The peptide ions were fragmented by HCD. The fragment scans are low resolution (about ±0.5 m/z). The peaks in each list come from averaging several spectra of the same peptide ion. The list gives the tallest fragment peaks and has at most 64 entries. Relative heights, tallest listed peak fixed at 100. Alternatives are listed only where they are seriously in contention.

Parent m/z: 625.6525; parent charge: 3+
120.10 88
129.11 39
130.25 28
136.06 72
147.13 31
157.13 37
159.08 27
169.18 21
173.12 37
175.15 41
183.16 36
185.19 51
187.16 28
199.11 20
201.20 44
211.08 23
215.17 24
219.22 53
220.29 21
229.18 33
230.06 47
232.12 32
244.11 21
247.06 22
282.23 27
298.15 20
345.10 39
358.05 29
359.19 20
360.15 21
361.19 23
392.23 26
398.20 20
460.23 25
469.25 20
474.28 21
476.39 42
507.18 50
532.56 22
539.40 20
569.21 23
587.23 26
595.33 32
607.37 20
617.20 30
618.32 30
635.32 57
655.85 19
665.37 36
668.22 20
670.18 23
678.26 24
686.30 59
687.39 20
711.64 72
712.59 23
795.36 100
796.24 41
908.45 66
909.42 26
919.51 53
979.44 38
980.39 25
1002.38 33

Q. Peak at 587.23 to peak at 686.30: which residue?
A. The residue mass of valine (V) is 99.07, which matches the gap of 99.07.

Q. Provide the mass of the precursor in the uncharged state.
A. 1873.936 Da, found by subtracting 1.00728 from the m/z and multiplying the difference by 3.

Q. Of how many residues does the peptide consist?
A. 16 residues long.

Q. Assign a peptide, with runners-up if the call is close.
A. TQVEEVPLALC[+57.0215]QFQGR
Match confidence: secure

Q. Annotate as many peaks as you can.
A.
mz,ion
120.10,immonium F
157.13,y1-H2O
175.15,y1
230.06,b2
232.12,y2
360.15,y3
398.20,y6(2+)
507.18,y4
569.21,b5-H2O
587.23,b5
595.33,y10(2+)
617.20,y5-H2O
635.32,y5
668.22,b6-H2O
686.30,b6
687.39,b6 iso1
795.36,y6
796.24,y6 iso1
908.45,y7
909.42,y7 iso1
979.44,y8
980.39,y8 iso1

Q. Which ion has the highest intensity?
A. Assignment for m/z 795.36: y6, i.e. the last 6 residues (CQFQGR), charge 1+.

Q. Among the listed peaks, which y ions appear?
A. y1, y2, y3, y4, y5, y6, y7, y8 and y10.

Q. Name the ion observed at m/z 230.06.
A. m/z 230.06, ion b2, the first 2 residues (TQ), charge 1+.